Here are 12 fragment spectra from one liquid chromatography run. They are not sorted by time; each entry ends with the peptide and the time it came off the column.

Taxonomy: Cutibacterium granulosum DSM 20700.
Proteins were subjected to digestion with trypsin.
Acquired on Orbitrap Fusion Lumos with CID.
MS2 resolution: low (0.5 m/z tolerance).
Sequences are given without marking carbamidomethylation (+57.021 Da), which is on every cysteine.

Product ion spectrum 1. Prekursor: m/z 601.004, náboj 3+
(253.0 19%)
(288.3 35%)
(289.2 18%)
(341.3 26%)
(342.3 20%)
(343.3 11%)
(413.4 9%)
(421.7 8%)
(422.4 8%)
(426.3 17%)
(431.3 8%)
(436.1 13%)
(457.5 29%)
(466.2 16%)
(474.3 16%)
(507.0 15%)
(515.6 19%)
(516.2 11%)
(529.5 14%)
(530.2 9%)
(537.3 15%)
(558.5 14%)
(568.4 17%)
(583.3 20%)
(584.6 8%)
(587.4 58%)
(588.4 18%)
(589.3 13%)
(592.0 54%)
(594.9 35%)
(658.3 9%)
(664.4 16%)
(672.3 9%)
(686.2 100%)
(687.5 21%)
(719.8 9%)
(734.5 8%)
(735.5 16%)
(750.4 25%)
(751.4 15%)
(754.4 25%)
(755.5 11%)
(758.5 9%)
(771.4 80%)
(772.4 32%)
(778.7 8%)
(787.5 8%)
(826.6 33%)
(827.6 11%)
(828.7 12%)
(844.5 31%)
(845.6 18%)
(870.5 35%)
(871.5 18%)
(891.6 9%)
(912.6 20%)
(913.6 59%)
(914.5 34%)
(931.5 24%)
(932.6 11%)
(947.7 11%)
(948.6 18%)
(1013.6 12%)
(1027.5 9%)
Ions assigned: 474.3 is y4; 587.4 is y5 +I; 787.5 is y7 +TV; 931.5 is y9 +SG; 466.2 is y9²⁺; 672.3 is b6; 771.4 is b7 +V; 870.5 is b8 +V; 558.5 is b11²⁺ +SGT; 664.4 is b13²⁺ +VI; 778.7 is b15²⁺ +EV; 1013.6 is y10-NH3; 844.5 is y8 or y16²⁺; 594.9 is precursor-H2O³⁺; 588.4 is y5 isotope; 772.4 is b7 isotope; 871.5 is b8 isotope; 932.6 is y9 isotope
Interpretation: IKDEEGVVSGTVIEVVK - 0.99
Recorded at 46.4 min

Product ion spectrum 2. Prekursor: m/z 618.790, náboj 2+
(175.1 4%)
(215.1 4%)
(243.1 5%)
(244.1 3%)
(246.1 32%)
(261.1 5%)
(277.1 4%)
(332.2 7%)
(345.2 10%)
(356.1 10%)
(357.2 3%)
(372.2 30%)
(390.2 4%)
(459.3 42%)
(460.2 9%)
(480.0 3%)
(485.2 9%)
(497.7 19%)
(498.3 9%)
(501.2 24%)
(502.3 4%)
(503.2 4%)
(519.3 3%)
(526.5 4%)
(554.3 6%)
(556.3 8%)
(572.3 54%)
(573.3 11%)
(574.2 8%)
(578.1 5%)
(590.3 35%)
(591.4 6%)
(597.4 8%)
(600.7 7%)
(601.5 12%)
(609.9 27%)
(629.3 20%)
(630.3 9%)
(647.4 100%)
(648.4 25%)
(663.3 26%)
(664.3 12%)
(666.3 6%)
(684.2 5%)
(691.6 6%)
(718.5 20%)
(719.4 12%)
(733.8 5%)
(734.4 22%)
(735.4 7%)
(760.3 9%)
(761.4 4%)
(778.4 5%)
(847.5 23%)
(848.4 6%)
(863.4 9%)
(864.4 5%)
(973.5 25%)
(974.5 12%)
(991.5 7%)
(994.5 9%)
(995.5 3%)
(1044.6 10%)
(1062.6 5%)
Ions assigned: 175.1 is y1 +R; 246.1 is y2 +A; 345.2 is y3 +V; 459.3 is y4 +N; 647.4 is y6 +GM; 718.5 is y7 +A; 847.5 is y8 +E; 994.5 is y9 +M[Oxidation]; 497.7 is y9²⁺; 554.3 is y10²⁺ +L; 243.1 is b2 +EL; 390.2 is b3 +M[Oxidation]; 519.3 is b4 +E; 778.4 is b7 +AGM; 991.5 is b9 +NV; 1062.6 is b10 +A; 372.2 is b3-H2O; 501.2 is b4-H2O; 572.3 is b5-H2O; 629.3 is b6-H2O; 760.3 is b7-H2O; 973.5 is b9-H2O; 1044.6 is b10-H2O; 215.1 is a2; 590.3 is y5 or b5; 609.9 is precursor-H2O²⁺; 460.2 is y4 isotope; 502.3 is b4-H2O isotope; 573.3 is b5-H2O isotope; 630.3 is b6-H2O isotope; 648.4 is y6 isotope; 719.4 is y7 isotope; 761.4 is b7-H2O isotope; 848.4 is y8 isotope; 995.5 is y9 isotope
Interpretation: ELM[Oxidation]EAGMNVAR - 0.99
Recorded at 29.6 min

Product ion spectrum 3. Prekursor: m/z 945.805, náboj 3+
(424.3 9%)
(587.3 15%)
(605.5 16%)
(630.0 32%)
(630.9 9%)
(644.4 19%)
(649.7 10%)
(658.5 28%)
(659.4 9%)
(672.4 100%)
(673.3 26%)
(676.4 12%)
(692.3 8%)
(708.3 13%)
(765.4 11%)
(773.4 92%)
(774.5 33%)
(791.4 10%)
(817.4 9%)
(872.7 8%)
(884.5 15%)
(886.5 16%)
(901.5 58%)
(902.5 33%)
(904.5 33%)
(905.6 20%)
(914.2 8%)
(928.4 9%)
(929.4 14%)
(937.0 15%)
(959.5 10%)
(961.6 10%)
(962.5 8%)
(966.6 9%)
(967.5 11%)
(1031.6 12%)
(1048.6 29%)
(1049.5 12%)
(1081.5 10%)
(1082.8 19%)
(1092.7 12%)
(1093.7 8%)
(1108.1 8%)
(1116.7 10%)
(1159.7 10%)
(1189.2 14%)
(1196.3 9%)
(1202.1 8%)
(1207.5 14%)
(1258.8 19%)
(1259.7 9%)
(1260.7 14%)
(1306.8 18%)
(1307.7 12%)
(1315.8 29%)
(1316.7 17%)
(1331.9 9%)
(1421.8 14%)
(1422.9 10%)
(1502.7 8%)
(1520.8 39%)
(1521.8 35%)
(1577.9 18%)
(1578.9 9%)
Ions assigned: 672.4 is y6; 773.4 is y7 +T; 901.5 is y8 +Q; 1048.6 is y9 +F; 1258.8 is y11 +PL; 630.0 is y11²⁺; 1315.8 is y12 +G; 708.3 is y13²⁺ +V; 765.4 is y14²⁺ +D; 872.7 is y16²⁺ +DV; 966.6 is y18²⁺ +GM; 605.5 is b6; 676.4 is b7 +A; 791.4 is b8 +D; 904.5 is b9 +L; 961.6 is b10 +G; 1092.7 is b11 +M; 1207.5 is b12 +D; 1306.8 is b13 +V; 1421.8 is b14 +D; 1520.8 is b15 +V; 1577.9 is b16 +G; 1082.8 is b21²⁺; 884.5 is y8-NH3; 1031.6 is y9-NH3; 424.3 is b5-H2O; 658.5 is y12²⁺ or b7-H2O; 673.3 is y6 isotope; 774.5 is y7 isotope; 902.5 is y8 isotope; 905.6 is b9 isotope; 1049.5 is y9 isotope; 1093.7 is b11 isotope; 1259.7 is y11 isotope; 1307.7 is b13 isotope; 1316.7 is y12 isotope; 1422.9 is b14 isotope; 1521.8 is b15 isotope; 1578.9 is b16 isotope
Interpretation: VVATAYADLGMDVDVGPLFQTPEEAAR - 0.99
Recorded at 84.4 min

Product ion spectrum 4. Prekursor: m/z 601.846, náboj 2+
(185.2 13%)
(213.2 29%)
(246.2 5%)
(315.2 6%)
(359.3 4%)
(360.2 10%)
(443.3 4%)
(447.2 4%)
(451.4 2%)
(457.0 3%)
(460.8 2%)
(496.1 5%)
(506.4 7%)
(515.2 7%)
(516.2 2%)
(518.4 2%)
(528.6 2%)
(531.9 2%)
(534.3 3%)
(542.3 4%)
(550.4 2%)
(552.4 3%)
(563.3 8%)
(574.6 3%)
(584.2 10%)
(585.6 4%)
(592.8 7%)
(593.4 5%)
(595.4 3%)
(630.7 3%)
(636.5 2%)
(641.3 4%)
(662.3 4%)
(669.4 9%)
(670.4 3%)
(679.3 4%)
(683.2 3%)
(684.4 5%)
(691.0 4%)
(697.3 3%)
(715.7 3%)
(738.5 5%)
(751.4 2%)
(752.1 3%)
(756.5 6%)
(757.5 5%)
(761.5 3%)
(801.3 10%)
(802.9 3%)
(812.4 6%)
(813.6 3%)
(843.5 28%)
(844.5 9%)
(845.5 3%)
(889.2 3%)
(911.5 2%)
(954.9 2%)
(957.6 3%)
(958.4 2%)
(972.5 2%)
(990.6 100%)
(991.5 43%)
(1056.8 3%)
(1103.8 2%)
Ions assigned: 246.2 is y2 +VK; 359.3 is y3 +I; 506.4 is y4 +F; 669.4 is y5 +Y; 756.5 is y6 +S; 843.5 is y7 +S; 990.6 is y8 +F; 552.4 is y9²⁺ +L; 213.2 is b2 +VL; 360.2 is b3 +F; 447.2 is b4 +S; 534.3 is b5 +S; 697.3 is b6 +Y; 844.5 is b7 +F; 957.6 is b8 +I; 738.5 is y6-H2O; 972.5 is y8-H2O; 679.3 is b6-H2O; 185.2 is a2; 670.4 is y5 isotope; 845.5 is b7 isotope; 991.5 is y8 isotope
Interpretation: VLFSSYFIVK - 0.99
Recorded at 65.4 min

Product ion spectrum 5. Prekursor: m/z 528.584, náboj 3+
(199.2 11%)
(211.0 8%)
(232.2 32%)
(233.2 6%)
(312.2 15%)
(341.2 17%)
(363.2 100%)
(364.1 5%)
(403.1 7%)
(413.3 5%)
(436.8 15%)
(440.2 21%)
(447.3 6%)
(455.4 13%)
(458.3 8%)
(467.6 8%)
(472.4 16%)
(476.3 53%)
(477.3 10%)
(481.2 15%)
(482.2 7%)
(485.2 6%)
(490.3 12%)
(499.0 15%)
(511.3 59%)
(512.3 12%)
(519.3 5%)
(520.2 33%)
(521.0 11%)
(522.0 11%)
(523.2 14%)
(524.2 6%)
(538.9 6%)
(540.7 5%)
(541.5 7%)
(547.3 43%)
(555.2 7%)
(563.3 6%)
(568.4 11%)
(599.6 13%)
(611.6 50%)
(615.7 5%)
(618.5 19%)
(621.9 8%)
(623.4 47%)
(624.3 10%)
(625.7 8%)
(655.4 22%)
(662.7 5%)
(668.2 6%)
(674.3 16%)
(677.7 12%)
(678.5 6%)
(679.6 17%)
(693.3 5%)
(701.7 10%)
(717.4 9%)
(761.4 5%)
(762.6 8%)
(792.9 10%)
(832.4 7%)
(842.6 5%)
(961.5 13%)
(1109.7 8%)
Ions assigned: 232.2 is y2 +GR; 363.2 is y3 +M; 476.3 is y4 +L; 623.4 is y5 +F; 312.2 is y5²⁺; 674.3 is b5; 761.4 is b6 +S; 832.4 is b7 +A; 961.5 is b8 +E; 481.2 is b8²⁺; 611.6 is b10²⁺ +FL; 458.3 is y4-H2O; 472.4 is b8-H2O²⁺; 364.1 is y3 isotope; 477.3 is y4 isotope; 624.3 is y5 isotope
Interpretation: MEHYLSAEFLMGR - 0.99
Recorded at 56.7 min

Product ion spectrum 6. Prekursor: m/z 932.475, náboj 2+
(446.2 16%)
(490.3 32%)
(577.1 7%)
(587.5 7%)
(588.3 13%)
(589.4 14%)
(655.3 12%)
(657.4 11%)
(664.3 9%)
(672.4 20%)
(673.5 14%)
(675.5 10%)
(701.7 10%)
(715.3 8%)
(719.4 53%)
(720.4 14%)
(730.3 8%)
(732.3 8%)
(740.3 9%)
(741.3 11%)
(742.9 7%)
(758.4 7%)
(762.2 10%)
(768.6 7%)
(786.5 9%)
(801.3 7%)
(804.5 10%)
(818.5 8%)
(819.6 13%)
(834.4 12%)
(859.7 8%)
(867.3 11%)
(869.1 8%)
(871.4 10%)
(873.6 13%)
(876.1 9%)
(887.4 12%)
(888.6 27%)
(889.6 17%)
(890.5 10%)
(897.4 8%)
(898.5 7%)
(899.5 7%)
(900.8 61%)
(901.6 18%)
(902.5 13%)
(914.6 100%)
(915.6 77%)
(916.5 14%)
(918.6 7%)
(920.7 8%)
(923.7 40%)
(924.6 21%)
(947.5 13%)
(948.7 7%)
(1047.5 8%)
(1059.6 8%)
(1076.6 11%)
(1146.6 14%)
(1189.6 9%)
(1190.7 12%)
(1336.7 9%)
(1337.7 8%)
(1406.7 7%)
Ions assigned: 446.2 is y4; 719.4 is y7 +GTD; 834.4 is y8 +D; 947.5 is y9 +L; 1076.6 is y10 +E; 1189.6 is y11 +I; 1336.7 is y12 +M[Oxidation]; 762.2 is y14²⁺ +SV; 819.6 is y15²⁺ +D; 876.1 is y16²⁺ +I; 675.5 is b6; 859.7 is b16²⁺; 1059.6 is y10-NH3; 657.4 is b6-H2O; 923.7 is precursor-H2O²⁺; 720.4 is y7 isotope; 1337.7 is y12 isotope
Interpretation: IIDSVM[Oxidation]IELDGTDNKGK - 0.99
Recorded at 44.6 min

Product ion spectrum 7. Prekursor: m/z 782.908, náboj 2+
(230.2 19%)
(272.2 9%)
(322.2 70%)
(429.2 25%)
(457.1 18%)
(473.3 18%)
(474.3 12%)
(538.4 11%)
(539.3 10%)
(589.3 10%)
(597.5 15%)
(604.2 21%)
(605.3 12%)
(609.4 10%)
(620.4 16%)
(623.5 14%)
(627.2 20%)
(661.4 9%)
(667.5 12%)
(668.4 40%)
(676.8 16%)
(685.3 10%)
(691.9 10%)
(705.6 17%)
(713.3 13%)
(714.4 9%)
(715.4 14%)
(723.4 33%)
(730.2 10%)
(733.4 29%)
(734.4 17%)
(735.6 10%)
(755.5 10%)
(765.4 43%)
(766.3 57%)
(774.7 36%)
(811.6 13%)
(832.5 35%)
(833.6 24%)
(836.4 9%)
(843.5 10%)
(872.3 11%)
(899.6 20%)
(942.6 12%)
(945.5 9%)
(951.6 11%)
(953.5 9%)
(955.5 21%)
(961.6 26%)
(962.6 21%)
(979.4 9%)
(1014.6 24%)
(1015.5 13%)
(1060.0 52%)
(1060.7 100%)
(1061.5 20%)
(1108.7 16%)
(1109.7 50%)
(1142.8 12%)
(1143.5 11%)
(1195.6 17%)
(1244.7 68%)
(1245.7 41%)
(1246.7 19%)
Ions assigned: 473.3 is y4; 620.4 is y5 +F; 832.5 is y7 +VL; 961.6 is y8 +E; 1108.7 is y9 +F; 1245.7 is y10 +H; 623.5 is y10²⁺; 691.9 is y11²⁺ +H; 457.1 is b4; 604.2 is b5 +F; 945.5 is b8 +EVL; 429.2 is a4; 715.4 is b6-H2O or y6-H2O; 733.4 is b6 or y6; 833.6 is y7 isotope; 1246.7 is y10 isotope
Interpretation: [Gln->pyro-Glu]-QAHHFEVLFQVAR - 0.99
Recorded at 52.6 min

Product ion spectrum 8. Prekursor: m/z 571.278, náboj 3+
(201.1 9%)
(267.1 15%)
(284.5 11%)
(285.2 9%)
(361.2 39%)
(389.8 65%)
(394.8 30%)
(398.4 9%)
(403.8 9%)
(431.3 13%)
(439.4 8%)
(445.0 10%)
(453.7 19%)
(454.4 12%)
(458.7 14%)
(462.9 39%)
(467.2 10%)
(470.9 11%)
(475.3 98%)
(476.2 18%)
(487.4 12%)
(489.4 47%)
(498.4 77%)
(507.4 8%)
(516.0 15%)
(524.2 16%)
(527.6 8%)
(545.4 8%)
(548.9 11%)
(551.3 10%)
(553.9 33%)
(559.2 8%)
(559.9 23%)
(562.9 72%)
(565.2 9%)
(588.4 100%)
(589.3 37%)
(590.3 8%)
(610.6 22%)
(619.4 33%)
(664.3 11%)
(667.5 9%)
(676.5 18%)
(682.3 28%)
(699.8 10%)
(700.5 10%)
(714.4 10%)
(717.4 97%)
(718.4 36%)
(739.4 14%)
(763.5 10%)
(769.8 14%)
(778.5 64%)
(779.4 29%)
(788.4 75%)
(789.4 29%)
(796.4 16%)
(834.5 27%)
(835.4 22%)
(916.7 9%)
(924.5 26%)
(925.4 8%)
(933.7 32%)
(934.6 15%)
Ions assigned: 361.2 is y2 +WR; 475.3 is y3 +N; 588.4 is y4 +I; 717.4 is y5 +E; 788.4 is y6 +A; 394.8 is y6²⁺; 487.4 is y8²⁺ +GQ; 516.0 is y9²⁺ +G; 524.2 is b5; 682.3 is b7 +GT; 739.4 is b8 +G; 796.4 is b9 +G; 924.5 is b10 +Q; 462.9 is b10²⁺; 498.4 is b11²⁺ +A; 562.9 is b12²⁺ +E; 619.4 is b13²⁺ +I; 676.5 is b14²⁺ +N; 664.3 is b7-H2O; 389.8 is b9-H2O²⁺; 453.7 is b10-H2O²⁺; 489.4 is b11-H2O²⁺; 553.9 is b12-H2O²⁺; 667.5 is b14-H2O²⁺; 476.2 is y3 isotope; 589.3 is y4 isotope; 718.4 is y5 isotope; 789.4 is y6 isotope; 925.4 is b10 isotope
Interpretation: AHSEVGTGGQAEINWR - 0.99
Recorded at 28.8 min

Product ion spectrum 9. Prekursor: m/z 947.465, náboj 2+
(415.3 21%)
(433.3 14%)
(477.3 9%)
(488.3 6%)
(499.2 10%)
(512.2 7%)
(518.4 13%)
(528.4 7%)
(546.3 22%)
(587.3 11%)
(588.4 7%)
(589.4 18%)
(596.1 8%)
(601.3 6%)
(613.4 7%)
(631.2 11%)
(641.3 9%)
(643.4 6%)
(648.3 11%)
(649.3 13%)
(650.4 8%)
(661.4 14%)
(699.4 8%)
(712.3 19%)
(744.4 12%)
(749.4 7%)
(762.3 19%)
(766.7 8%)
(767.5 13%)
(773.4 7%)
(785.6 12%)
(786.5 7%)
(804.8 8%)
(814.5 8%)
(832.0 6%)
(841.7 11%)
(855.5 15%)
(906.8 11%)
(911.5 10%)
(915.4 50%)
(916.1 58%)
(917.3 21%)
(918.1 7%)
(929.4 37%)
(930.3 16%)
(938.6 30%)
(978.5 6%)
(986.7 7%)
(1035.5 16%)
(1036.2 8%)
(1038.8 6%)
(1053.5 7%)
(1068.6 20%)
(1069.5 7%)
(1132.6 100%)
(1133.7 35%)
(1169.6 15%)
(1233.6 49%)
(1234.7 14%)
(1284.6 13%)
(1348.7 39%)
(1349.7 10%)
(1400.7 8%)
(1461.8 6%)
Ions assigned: 641.3 is y5; 712.3 is y6 +A; 978.5 is y8 +HE; 1035.5 is y9 +G; 1132.6 is y10 +P; 1233.6 is y11 +T; 1348.7 is y12 +D; 1461.8 is y13 +I; 804.8 is y14²⁺ +F; 855.5 is y15²⁺ +T; 433.3 is b4; 546.3 is b5 +I; 661.4 is b6 +D; 762.3 is b7 +T; 1053.5 is b10 +PGH; 1400.7 is b13 +EAF; 477.3 is y4-NH3; 415.3 is b4-H2O; 528.4 is b5-H2O; 643.4 is b6-H2O; 744.4 is b7-H2O; 518.4 is a5 or y9²⁺; 841.7 is y7 or b8-H2O; 938.6 is precursor-H2O²⁺; 1133.7 is y10 isotope; 1234.7 is y11 isotope; 1349.7 is y12 isotope
Interpretation: AITFIDTPGHEAFTAM[Oxidation]R - 0.99
Recorded at 47.4 min

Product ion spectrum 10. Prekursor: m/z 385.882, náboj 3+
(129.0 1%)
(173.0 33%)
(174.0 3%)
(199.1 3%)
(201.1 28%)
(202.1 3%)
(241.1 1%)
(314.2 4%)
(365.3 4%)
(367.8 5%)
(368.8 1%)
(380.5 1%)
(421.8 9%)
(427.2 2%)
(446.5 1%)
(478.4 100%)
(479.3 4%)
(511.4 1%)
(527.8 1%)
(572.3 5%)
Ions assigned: 421.8 is y8²⁺; 478.4 is y9²⁺ +I; 201.1 is b2 +TV; 314.2 is b3 +I; 427.2 is b4 +L; 173.0 is a2
Interpretation: TVILAM[Oxidation]GAAHR - 0.99
Recorded at 22.1 min

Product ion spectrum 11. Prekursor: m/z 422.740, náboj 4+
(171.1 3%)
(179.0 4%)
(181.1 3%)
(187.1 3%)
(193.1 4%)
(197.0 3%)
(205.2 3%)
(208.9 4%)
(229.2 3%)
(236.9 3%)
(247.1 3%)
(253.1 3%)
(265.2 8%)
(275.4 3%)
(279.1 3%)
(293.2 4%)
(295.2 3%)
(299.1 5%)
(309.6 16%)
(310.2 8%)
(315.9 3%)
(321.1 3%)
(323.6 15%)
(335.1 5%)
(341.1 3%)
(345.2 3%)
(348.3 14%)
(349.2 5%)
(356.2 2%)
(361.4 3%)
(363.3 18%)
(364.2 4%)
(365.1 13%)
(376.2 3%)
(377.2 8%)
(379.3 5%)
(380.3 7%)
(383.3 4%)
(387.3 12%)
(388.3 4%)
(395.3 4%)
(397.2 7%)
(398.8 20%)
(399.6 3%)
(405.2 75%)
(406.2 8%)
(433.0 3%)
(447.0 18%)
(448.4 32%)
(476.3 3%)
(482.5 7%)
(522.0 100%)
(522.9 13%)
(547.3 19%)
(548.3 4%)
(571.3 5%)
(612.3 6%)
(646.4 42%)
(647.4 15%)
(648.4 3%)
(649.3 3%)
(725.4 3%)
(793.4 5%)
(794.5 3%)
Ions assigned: 612.3 is y6; 725.4 is y7 +I; 363.3 is y7²⁺; 398.8 is y8²⁺ +A; 448.4 is y9²⁺ +V; 522.0 is y10²⁺ +F; 348.3 is y10³⁺; 405.2 is y12³⁺ +AV; 361.4 is b3 +GRF; 476.3 is b4 +D; 547.3 is b5 +A; 646.4 is b6 +V; 323.6 is b6²⁺; 793.4 is b7 +F; 447.0 is b8²⁺ +V; 548.3 is b5 isotope; 647.4 is b6 isotope; 794.5 is b7 isotope
Interpretation: GRFDAVFVAIGAHLSK - 0.90
Recorded at 83.2 min

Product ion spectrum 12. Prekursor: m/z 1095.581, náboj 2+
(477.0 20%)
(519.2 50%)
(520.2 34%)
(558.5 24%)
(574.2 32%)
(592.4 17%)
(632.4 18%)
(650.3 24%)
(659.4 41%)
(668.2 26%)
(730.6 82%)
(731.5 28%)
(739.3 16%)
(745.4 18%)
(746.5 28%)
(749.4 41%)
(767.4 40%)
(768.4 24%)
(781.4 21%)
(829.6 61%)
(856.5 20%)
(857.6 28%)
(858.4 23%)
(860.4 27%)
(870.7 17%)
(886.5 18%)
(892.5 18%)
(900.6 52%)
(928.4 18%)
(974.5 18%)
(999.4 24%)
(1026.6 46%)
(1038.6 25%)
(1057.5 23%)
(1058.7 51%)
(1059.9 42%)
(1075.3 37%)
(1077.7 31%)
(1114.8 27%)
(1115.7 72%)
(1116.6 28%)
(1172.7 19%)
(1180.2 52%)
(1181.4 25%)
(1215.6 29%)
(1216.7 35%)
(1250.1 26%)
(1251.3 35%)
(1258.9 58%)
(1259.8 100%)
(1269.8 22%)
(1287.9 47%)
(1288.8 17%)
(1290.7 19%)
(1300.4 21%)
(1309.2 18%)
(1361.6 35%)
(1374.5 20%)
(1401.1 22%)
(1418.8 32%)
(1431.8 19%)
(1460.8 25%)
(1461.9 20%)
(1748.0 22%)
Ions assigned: 659.4 is y6; 730.6 is y7 +A; 829.6 is y8 +V; 900.6 is y9 +A; 1058.7 is y11 +GT; 1115.7 is y12 +G; 1216.7 is y13 +T; 1287.9 is y14 +A; 1418.8 is y15 +M; 1748.0 is y18 +DDV; 974.5 is b9; 1075.3 is b10 +T; 1290.7 is b13 +GGT; 1361.6 is b14 +A; 1460.8 is b15 +V; 1269.8 is y14-H2O; 1057.5 is b10-H2O; 558.5 is y5 or b5; 731.5 is y7 isotope; 1116.6 is y12 isotope; 1288.8 is y14 isotope; 1461.9 is b15 isotope
Interpretation: VMIVDDVMATGGTAVATANLLK - 0.99
Recorded at 74.2 min